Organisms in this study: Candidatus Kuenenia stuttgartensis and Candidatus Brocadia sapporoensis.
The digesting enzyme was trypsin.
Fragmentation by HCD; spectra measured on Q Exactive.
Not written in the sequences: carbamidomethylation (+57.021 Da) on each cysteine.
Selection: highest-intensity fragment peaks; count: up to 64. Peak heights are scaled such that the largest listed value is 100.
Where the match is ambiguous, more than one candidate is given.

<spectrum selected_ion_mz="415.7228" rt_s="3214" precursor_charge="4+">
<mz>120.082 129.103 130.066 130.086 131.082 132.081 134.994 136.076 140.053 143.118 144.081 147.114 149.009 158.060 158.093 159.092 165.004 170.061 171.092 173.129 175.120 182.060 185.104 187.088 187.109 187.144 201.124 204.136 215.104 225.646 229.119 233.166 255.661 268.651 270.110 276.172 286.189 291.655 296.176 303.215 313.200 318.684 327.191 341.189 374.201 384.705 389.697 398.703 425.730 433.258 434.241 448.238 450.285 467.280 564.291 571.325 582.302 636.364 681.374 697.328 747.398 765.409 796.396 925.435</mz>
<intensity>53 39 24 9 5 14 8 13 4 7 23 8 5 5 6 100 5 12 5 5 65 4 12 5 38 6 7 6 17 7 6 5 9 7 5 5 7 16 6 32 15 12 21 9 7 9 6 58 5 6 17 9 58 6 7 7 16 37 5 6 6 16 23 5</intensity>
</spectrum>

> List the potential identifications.
[Formyl]-RKPGDVDVEWFKR
Confidence: 85%
Runners-up: n/a

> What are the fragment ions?
120.08 = F immonium; 158.09 = y1-NH3; 159.09 = W immonium; 175.12 = y1; 185.10 = b1; 187.11 = internal-DV-CO; 201.12 = internal-VE-CO; 215.10 = internal-DV; 225.65 = y3++; 229.12 = internal-VE; 270.11 = internal-PGD; 276.17 = internal-FK; 286.19 = y2-NH3; 291.66 = b5++; 296.18 = b2-NH3; 303.22 = y2; 313.20 = b2; 318.68 = y4++; 341.19 = b6++; 374.20 = y5-H2O++; 389.70 = b7-H2O++; 398.70 = b7++; 433.26 = y3-NH3; 448.24 = b8++; 450.29 = y3; 564.29 = b5-H2O; 582.30 = b5; 636.36 = y4; 681.37 = b6; 747.40 = y5-H2O; 765.41 = y5; 796.40 = b7